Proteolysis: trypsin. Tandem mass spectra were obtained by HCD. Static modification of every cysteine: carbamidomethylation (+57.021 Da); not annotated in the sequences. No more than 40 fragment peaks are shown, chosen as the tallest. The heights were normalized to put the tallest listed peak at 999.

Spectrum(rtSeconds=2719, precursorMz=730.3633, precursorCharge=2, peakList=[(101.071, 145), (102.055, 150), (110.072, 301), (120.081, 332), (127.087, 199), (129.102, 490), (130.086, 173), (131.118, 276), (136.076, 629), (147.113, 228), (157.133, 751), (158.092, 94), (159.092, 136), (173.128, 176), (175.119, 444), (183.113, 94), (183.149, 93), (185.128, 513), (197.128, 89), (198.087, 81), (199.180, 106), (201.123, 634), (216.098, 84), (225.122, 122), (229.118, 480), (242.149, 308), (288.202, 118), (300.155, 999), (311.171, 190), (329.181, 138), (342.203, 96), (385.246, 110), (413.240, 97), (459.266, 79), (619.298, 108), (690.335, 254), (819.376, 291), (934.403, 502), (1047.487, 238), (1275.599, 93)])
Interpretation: AIDLIDEACANVR, probability 99%
Calculated mass: 1458.7137 Da
Mass error: -1.1 ppm
Matched intensity: 57%
Cleavages seen: 9 of 12
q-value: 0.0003
Stretches of unproven order: A1-I2, A10-V12
Annotated peaks: imm E = 102.055 | a2 = 157.133 | y1-17 = 158.092 | y1 = 175.119 | b2 = 185.128 | int ID-28 = 201.123 | int ID = 229.118 | b3 = 300.155 | int IDL = 342.203 | a4 = 385.246 | b4 = 413.240 | y4 = 459.266 | y5 = 619.298 | y6 = 690.335 | y7 = 819.376 | y8 = 934.403 | y9 = 1047.487 | y11 = 1275.599